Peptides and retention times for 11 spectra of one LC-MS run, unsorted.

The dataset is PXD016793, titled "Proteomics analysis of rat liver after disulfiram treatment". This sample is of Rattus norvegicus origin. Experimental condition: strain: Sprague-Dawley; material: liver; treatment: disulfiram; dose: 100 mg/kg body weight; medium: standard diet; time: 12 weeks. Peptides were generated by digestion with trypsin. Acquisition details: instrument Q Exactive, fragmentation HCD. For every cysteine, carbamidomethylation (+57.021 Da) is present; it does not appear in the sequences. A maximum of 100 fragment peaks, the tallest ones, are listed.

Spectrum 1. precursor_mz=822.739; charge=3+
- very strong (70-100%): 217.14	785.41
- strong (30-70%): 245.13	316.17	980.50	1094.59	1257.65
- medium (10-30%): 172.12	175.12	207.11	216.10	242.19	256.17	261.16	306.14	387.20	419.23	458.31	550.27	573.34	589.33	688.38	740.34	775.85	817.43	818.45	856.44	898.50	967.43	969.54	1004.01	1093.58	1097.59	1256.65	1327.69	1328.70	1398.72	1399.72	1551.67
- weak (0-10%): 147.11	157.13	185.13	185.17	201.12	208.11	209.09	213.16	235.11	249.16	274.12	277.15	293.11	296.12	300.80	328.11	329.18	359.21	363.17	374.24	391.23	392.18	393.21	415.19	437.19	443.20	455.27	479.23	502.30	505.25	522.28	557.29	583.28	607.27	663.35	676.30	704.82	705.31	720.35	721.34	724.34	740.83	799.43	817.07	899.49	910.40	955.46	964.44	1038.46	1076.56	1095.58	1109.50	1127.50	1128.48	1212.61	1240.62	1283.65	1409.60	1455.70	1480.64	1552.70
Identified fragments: 175.12 (y1), 458.31 (y4), 573.34 (y5), 785.41 (y7), 393.21 (y7²⁺), 898.50 (y8), 969.54 (y9), 1097.59 (y11), 1212.61 (y12), 1283.65 (y13), 1455.70 (y15), 955.46 (y19²⁺), 1004.01 (y20²⁺), 208.11 (b2-H2O), 209.09 (b2-NH3), 296.12 (b3-NH3), 443.20 (b4-NH3), 856.44 (b8-H2O), 583.28 (b11-H2O²⁺), 676.30 (b13-H2O²⁺), 1409.60 (b14-NH3), 704.82 (b14-H2O²⁺), 705.31 (b14-NH3²⁺), 1480.64 (b15-NH3), 740.34 (b15-H2O²⁺), 740.83 (b15-NH3²⁺), 1551.67 (b16-NH3), 775.85 (b16-H2O²⁺), 817.07 (precursor-NH3³⁺), 256.17 (internal AAL), 328.11 (internal PDD)
Leading candidate: QPSFPGLFHGDADGAALPDDVALR, probability 99%
Another precursor seems to contribute: MLAAYLYEVSQLKN (2+, m/z 821.93): 245.13 (b2), 261.16 (y2), 316.17 (b3), 374.24 (y3), 387.20 (b4), 502.30 (y4), 550.27 (b5), 663.35 (b6), 980.50 (y8), 1093.58 (y9), 1256.65 (y10), 1327.69 (y11), 1398.72 (y12)
Retention time: 127.8 min

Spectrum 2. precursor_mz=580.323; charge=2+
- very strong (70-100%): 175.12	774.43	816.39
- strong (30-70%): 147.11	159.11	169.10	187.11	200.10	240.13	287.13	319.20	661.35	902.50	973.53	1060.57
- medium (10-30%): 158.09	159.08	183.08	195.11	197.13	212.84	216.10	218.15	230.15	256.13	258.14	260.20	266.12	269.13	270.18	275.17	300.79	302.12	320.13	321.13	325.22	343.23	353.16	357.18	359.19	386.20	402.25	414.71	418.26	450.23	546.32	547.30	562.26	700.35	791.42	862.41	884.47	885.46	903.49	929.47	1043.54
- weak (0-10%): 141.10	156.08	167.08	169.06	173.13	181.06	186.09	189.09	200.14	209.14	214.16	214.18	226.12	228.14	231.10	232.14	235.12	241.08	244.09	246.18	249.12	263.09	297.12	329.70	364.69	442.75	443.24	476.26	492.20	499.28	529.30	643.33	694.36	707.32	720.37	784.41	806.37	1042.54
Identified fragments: 147.11 (y1), 218.15 (y2), 319.20 (y3), 418.26 (y4), 546.32 (y5), 661.35 (y6), 774.43 (y7), 902.50 (y8), 973.53 (y9), 1060.57 (y10), 187.11 (b2), 258.14 (b3), 386.20 (b4), 499.28 (b5), 200.14 (y2-H2O), 529.30 (y5-NH3), 885.46 (y8-NH3), 442.75 (y8-H2O²⁺), 443.24 (y8-NH3²⁺), 1043.54 (y10-NH3), 169.10 (b2-H2O), 240.13 (b3-H2O), 159.11 (a2), 230.15 (a3), 159.08 (internal SA), 200.10 (internal AQ), 216.10 (internal DQ-CO), 244.09 (internal DQ), 269.13 (internal SAQ-H2O), 287.13 (internal SAQ), 357.18 (internal QLD)
Leading candidate: VSAQLDQVTAK, probability 99%
Retention time: 55.2 min

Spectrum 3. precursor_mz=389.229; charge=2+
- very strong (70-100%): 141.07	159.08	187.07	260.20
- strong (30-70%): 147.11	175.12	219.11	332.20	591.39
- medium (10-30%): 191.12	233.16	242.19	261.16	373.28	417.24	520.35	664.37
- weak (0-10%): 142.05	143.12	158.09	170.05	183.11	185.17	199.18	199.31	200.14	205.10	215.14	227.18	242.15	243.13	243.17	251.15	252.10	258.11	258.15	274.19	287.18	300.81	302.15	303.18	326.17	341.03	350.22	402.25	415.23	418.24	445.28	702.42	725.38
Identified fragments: 147.11 (y1), 260.20 (y2), 373.28 (y3), 520.35 (y4), 591.39 (y5), 187.07 (b2), 258.11 (b3), 242.19 (y2-H2O), 243.17 (y2-NH3), 702.42 (y6-H2O), 159.08 (a2), 191.12 (internal AF-CO), 199.18 (internal IL-CO), 219.11 (internal AF), 227.18 (internal IL), 233.16 (internal FI-CO), 261.16 (internal FI), 332.20 (internal AFI), 445.28 (internal AFIL)
Leading candidate: GEAFILK, probability 95%
Retention time: 72.7 min

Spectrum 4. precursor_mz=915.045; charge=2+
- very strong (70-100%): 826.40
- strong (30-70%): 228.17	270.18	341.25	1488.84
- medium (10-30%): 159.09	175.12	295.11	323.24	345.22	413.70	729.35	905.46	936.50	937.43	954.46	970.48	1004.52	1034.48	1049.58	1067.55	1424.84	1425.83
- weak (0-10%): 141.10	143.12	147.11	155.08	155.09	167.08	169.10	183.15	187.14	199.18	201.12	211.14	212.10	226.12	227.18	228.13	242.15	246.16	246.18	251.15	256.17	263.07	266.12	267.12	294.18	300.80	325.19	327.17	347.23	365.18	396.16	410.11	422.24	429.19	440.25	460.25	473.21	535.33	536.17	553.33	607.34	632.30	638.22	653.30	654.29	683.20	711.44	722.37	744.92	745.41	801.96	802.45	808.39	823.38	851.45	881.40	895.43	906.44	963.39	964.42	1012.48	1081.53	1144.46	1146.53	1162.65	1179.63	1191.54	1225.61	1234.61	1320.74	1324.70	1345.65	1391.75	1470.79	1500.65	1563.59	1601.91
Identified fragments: 147.11 (y1), 246.18 (y2), 347.23 (y3), 607.34 (y5), 722.37 (y6), 936.50 (y8), 1049.58 (y9), 1162.65 (y10), 1320.74 (y12), 1488.84 (y14), 744.92 (y14²⁺), 1601.91 (y15), 228.17 (b2), 341.25 (b3), 460.25 (y8-NH3²⁺), 211.14 (b2-NH3), 323.24 (b3-H2O), 226.12 (internal PAG), 327.17 (internal PAGT), 440.25 (internal PAGTI), 553.33 (internal PAGTIL)
Leading candidate: VKIPAGTILTLDM[+15.9949]LTVK, probability 99%
Retention time: 129.0 min

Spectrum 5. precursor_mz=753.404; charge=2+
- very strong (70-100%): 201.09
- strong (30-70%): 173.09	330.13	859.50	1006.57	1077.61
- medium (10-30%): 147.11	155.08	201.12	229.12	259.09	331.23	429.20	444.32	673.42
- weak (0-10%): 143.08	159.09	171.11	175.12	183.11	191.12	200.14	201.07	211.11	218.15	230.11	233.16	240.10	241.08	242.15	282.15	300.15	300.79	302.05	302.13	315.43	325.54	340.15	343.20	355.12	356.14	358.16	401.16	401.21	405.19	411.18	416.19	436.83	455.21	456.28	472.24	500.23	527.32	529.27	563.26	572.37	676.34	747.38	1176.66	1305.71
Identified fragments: 147.11 (y1), 218.15 (y2), 331.23 (y3), 444.32 (y4), 572.37 (y5), 673.42 (y6), 859.50 (y7), 1006.57 (y8), 1077.61 (y9), 1176.66 (y10), 1305.71 (y11), 201.09 (b2), 330.13 (b3), 429.20 (b4), 500.23 (b5), 200.14 (y2-H2O), 201.12 (y2-NH3), 411.18 (b4-H2O), 173.09 (a2), 302.13 (a3), 472.24 (a5), 171.11 (internal VA), 211.11 (internal EV-H2O), 229.12 (internal EV), 230.11 (internal TQ), 241.08 (internal EE-H2O), 242.15 (internal QL), 259.09 (internal EE), 282.15 (internal EVA-H2O), 300.15 (internal EVA), 340.15 (internal EEV-H2O), 343.20 (internal TQL), 358.16 (internal EEV), 405.19 (internal AFW), 416.19 (internal WTQ), 456.28 (internal TQLL), 529.27 (internal WTQL), 563.26 (internal FWTQ), 159.09 (W immonium)
Leading candidate: AEEVAFWTQLLAK, probability 99%
Retention time: 135.3 min

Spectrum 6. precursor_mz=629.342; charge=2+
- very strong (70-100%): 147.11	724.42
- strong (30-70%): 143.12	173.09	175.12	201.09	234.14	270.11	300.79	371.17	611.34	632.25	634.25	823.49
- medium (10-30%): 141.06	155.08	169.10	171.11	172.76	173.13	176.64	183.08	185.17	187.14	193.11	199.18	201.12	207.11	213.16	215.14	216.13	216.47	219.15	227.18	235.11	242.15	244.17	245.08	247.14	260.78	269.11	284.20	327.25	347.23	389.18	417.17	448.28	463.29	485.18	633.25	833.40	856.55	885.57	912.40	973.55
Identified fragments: 147.11 (y1), 234.14 (y2), 347.23 (y3), 448.28 (y4), 611.34 (y5), 724.42 (y6), 823.49 (y7), 201.09 (b2), 216.13 (y2-H2O), 183.08 (b2-H2O), 270.11 (b3-H2O), 417.17 (b4-H2O), 173.09 (a2)
Leading candidate: EASFVLYTISK, probability 99%
Retention time: 107.0 min

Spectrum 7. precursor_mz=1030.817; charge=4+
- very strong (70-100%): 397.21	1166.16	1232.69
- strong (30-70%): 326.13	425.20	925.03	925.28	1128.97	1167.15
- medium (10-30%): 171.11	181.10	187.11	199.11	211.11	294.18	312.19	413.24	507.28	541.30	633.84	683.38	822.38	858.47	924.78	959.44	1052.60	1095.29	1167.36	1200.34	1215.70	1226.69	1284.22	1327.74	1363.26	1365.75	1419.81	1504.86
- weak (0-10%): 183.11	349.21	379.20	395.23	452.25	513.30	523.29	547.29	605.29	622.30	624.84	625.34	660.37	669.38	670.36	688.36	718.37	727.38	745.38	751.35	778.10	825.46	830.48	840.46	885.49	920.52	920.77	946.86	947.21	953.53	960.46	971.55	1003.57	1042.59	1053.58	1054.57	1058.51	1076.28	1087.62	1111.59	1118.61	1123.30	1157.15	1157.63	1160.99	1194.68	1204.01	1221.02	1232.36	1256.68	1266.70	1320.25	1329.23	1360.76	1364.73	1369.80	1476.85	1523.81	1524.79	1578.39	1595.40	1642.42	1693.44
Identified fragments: 349.21 (y3), 507.28 (y5), 622.30 (y6), 751.35 (y7), 822.38 (y8), 959.44 (y9), 1058.51 (y10), 1523.81 (y15), 840.46 (y16²⁺), 1166.16 (y22²⁺), 1215.70 (y23²⁺), 1284.22 (y24²⁺), 1327.74 (y25²⁺), 885.49 (y25³⁺), 1363.26 (y26²⁺), 1419.81 (y27²⁺), 946.86 (y27³⁺), 1504.86 (y29²⁺), 1003.57 (y29³⁺), 1578.39 (y30²⁺), 1052.60 (y30³⁺), 1076.28 (y31³⁺), 1642.42 (y32²⁺), 1095.29 (y32³⁺), 1128.97 (y33³⁺), 1200.34 (y35³⁺), 1232.69 (y36³⁺), 211.11 (b2), 326.13 (b3), 425.20 (b4), 1157.15 (y22-H2O²⁺), 1157.63 (y22-NH3²⁺), 605.29 (b6-H2O), 718.37 (b7-H2O), 183.11 (a2), 397.21 (a4), 171.11 (internal GI), 181.10 (internal PT-H2O), 199.11 (internal PT), 294.18 (internal PTL-H2O), 312.19 (internal PTL), 413.24 (internal PTLT), 541.30 (internal PTLTGA)
Leading candidate: [-17.0265]-QVDVPTLTGAFGILASHVPTLQVLRPGLVVVHAEDGTTTK, probability 99%
Retention time: 135.8 min

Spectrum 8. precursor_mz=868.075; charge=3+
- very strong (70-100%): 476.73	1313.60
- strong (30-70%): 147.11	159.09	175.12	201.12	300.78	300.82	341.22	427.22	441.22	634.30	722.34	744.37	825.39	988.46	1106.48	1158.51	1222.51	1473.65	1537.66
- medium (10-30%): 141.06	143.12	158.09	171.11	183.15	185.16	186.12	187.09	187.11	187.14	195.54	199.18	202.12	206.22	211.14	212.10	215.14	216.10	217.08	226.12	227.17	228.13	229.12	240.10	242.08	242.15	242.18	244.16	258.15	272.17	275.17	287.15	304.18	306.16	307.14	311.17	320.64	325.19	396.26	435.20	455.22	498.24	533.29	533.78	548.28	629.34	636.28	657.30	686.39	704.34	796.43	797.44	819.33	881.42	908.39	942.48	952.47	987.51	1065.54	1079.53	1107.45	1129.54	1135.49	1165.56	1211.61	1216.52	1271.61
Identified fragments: 175.12 (y1), 306.16 (y2), 435.20 (y3), 548.28 (y4), 825.39 (y6), 988.46 (y7), 1135.49 (y8), 1222.51 (y9), 1537.66 (y12), 304.18 (b2), 629.34 (b5), 744.37 (b6), 881.42 (b7), 441.22 (b7²⁺), 952.47 (b8), 476.73 (b8²⁺), 1065.54 (b9), 634.30 (b11²⁺), 158.09 (y1-NH3), 1271.61 (y10-CH4SO), 1473.65 (y12-CH4SO), 287.15 (b2-NH3)
Leading candidate: FRIPDDHAISDLSM[+15.9949]YNYIEMR, probability 99%
Retention time: 122.3 min

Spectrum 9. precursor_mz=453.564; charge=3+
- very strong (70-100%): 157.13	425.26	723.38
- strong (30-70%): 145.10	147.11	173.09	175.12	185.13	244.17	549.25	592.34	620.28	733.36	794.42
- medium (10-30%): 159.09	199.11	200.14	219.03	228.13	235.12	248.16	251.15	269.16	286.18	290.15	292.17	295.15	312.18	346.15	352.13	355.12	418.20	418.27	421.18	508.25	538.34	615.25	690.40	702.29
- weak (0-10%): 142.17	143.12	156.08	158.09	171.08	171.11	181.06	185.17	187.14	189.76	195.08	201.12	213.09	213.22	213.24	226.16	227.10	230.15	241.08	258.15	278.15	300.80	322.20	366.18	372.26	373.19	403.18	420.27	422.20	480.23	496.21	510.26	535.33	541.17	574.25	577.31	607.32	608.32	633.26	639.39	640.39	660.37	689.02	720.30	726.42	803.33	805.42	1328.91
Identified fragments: 175.12 (y1), 312.18 (y2), 425.26 (y3), 538.34 (y4), 639.39 (y5), 726.42 (y6), 235.12 (b2), 421.18 (b4), 633.26 (b6), 720.30 (b7), 158.09 (y1-NH3), 295.15 (y2-NH3), 346.15 (b3-H2O), 615.25 (b6-H2O), 702.29 (b7-H2O), 803.33 (b8-H2O), 496.21 (internal PEGPD)
Leading candidate: HPEGPDSTILHR, probability 99%
Retention time: 45.3 min

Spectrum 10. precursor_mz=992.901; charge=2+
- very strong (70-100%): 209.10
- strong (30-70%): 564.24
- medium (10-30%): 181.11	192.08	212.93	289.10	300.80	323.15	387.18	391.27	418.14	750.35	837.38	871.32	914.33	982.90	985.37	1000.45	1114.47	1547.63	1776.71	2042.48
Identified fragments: 564.24 (y4), 750.35 (y6), 837.38 (y7), 1000.45 (y8), 1114.47 (y9), 1547.63 (y12), 1776.71 (y14), 209.10 (b2), 323.15 (b3), 871.32 (b7), 985.37 (b8), 387.18 (y3-NH3), 181.11 (a2), 289.10 (internal CQ), 418.14 (internal CQE)
Leading candidate: AHNDCCINYSSVCQEK, probability 99%
Retention time: 51.8 min

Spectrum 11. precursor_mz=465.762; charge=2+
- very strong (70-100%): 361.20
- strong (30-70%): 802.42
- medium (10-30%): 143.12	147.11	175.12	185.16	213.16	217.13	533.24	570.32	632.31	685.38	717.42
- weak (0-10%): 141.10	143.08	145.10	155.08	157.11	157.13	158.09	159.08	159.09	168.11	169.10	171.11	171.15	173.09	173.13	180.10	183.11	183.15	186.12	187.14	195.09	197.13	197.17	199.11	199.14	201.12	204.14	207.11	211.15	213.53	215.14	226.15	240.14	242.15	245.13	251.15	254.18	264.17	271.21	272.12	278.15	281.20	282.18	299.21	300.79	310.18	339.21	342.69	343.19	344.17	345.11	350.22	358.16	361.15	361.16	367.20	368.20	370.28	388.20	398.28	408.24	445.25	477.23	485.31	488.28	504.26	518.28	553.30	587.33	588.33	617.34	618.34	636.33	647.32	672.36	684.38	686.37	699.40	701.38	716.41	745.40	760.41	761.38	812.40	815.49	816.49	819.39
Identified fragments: 175.12 (y1), 361.20 (y2), 533.24 (y4), 632.31 (y5), 745.40 (y6), 802.42 (y7), 186.12 (b2), 299.21 (b3), 398.28 (b4), 570.32 (b6), 157.11 (y1-H2O), 158.09 (y1-NH3), 344.17 (y2-NH3), 168.11 (b2-H2O), 169.10 (b2-NH3), 281.20 (b3-H2O), 282.18 (b3-NH3), 553.30 (b6-NH3), 271.21 (a3), 370.28 (a4), 143.12 (internal GI-CO), 171.11 (internal GI), 272.12 (internal VGD), 159.09 (W immonium)
Leading candidate: KGIVGDWR, probability 99%
Another precursor seems to contribute: IVVLHGYK (2+, m/z 464.78): 147.11 (y1), 213.16 (b2), 310.18 (y2), 367.20 (y3), 504.26 (y4), 617.34 (y5), 716.41 (y6)
Retention time: 53.8 min